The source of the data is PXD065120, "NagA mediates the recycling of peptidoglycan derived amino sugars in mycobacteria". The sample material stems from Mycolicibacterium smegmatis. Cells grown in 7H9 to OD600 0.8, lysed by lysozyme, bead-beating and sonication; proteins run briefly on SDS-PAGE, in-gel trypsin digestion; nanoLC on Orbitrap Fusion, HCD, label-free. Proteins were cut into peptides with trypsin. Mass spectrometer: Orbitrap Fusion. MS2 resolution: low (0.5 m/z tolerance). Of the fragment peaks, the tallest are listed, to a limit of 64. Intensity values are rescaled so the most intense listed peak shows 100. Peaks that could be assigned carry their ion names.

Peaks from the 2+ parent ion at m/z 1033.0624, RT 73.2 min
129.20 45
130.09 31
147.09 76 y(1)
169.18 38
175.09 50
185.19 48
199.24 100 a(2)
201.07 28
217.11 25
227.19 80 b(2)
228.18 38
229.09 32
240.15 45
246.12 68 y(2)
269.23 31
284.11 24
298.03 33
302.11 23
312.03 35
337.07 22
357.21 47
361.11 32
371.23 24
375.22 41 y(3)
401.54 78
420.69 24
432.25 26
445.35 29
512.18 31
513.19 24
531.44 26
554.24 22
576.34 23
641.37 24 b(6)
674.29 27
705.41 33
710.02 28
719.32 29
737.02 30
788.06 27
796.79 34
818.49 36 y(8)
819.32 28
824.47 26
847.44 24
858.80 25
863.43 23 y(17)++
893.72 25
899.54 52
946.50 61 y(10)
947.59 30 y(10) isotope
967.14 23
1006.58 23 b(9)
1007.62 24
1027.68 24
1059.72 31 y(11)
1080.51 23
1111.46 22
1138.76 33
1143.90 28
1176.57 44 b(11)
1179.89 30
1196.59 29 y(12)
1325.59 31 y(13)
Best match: LILTAEVEHLGAAGDTVEVK
Match probability: 0.99
Modifications: none
Matched intensity: 31%
Bond coverage: 12 of 19
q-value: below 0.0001
Source protein: Large ribosomal subunit protein bL9 (rplI, A0R7F6)
Organism: Mycolicibacterium smegmatis
Observed mass: 2064.110 Da
Residues the ladder does not order: T4-E6, A13-V17